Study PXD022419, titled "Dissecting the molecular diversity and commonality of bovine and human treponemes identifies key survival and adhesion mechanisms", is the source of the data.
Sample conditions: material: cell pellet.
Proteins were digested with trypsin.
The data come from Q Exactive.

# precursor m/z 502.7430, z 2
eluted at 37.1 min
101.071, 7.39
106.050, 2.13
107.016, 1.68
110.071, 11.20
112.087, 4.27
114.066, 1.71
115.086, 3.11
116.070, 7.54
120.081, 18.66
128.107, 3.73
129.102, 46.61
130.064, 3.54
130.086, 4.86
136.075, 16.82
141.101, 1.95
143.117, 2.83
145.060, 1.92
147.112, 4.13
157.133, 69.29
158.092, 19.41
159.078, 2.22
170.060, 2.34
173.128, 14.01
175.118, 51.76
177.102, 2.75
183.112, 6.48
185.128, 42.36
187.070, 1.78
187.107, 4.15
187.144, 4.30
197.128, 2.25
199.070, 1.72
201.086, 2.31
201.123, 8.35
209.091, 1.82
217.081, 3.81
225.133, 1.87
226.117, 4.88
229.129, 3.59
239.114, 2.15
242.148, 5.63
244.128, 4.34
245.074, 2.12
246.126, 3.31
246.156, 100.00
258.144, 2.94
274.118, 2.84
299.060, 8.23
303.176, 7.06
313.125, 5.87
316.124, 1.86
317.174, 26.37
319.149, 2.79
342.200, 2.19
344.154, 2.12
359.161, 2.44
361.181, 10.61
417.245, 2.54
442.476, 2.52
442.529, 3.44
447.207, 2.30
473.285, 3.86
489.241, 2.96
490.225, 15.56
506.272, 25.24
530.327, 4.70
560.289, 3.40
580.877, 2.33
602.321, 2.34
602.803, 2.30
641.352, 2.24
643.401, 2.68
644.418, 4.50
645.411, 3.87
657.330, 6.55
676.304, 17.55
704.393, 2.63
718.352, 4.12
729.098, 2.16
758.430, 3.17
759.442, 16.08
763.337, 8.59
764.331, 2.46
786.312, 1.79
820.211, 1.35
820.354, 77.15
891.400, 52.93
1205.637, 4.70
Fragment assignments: 175.118 -> y_1 +R; 246.156 -> y_2 +A; 361.181 -> y_3 +D; 490.225 -> y_4 +E; 676.304 -> y_5 +W; 763.337 -> y_6 +S; 820.354 -> y_7 +G; 891.400 -> y_8 +A; 185.128 -> b_2 +LA; 242.148 -> b_3 +G; 158.092 -> y_1-NH3; 229.129 -> y_2-NH3; 344.154 -> y_3-NH3; 157.133 -> a_2; 145.060 -> int GS; 159.078 -> int DA-CO; 187.070 -> int DA; 217.081 -> int ED-CO; 245.074 -> int ED; 246.126 -> int SW-CO; 274.118 -> int SW; 112.087 -> immonium R-NH3
Assignment: LAGSWEDAR
Estimated confidence: almost certain, 99%
Elemental formula: C43H65N13O15 | Calculated mass: 1003.4723 Da | Error: -0.9 ppm | Matched intensity: 57% | Bond coverage: 8 of 8 | Stretches of unproven order: none